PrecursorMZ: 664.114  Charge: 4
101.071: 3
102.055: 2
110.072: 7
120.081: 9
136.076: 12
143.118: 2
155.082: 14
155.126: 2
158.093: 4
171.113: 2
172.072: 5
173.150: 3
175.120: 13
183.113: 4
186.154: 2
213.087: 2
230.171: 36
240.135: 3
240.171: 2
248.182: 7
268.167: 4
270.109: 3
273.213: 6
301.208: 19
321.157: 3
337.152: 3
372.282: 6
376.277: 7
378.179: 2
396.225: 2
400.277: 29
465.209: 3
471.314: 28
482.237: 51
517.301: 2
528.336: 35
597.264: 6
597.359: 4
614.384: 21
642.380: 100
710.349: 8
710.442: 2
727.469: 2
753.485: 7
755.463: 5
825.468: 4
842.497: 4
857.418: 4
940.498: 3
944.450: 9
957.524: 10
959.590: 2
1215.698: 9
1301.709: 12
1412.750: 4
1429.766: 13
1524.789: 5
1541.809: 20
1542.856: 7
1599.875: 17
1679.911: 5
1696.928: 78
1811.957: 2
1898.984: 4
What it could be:
#1 [TMT6plex]-AVAGNISDPGLQK[TMT6plex]SFLDSGYR	0.99
Cleavages seen: 18 of 20
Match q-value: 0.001
Protein's organism: Homo sapiens
Labelled peaks:
101.071: 3 immonium Q
102.055: 2 n/a
110.072: 7 n/a
120.081: 9 immonium F
136.076: 12 immonium Y
143.118: 2 internal VA-CO
155.082: 14 internal PG
155.126: 2 n/a
158.093: 4 y1-NH3
171.113: 2 internal VA
172.072: 5 internal GN
173.150: 3 n/a
175.120: 13 y1
183.113: 4 n/a
186.154: 2 n/a
213.087: 2 internal DP
230.171: 36 whole tag
240.135: 3 n/a
240.171: 2 n/a
248.182: 7 n/a
268.167: 4 internal PGL
270.109: 3 internal DPG
273.213: 6 a1
301.208: 19 b1
321.157: 3 y2-NH3
337.152: 3 n/a
372.282: 6 a2
376.277: 7 n/a
378.179: 2 y3-NH3
396.225: 2 internal PGLQ
400.277: 29 b2
465.209: 3 y4-NH3
471.314: 28 b3
482.237: 51 y4
517.301: 2 n/a
528.336: 35 b4
597.264: 6 y5
597.359: 4 n/a
614.384: 21 a5
642.380: 100 b5
710.349: 8 y6
710.442: 2 n/a
727.469: 2 a6
753.485: 7 internal PGLQK[TMT6plex]
755.463: 5 b6
825.468: 4 b7-NH3
842.497: 4 b7
857.418: 4 y7
940.498: 3 b8-NH3
944.450: 9 y8
957.524: 10 b8
959.590: 2 n/a
1215.698: 9 n/a
1301.709: 12 y9
1412.750: 4 y10-NH3
1429.766: 13 y10
1524.789: 5 n/a
1541.809: 20 n/a
1542.856: 7 y11
1599.875: 17 y12
1679.911: 5 y13-NH3
1696.928: 78 y13
1811.957: 2 y14
1898.984: 4 y15

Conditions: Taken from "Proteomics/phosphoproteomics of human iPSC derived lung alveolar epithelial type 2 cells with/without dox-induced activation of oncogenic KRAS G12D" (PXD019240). Sampled organism(s): Homo sapiens. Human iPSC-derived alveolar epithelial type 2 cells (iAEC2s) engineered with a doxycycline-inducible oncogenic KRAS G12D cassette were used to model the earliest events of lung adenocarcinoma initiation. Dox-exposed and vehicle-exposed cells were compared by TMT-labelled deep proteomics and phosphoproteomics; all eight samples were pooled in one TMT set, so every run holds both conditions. Sample details: strain: iPSC line with NKX2-1 GFP and SFTPC tdTomato reporters; material: iPSC-derived alveolar epithelial type 2 cells; genotype: doxycycline-inducible KRAS G12D in AAVS1; extract: whole proteome; tmt mix: doxycycline vs vehicle. Protease used: trypsin. Instrument = Q Exactive HF-X. Fragment peaks have been charge-reduced to 1+ wherever their charge could be determined.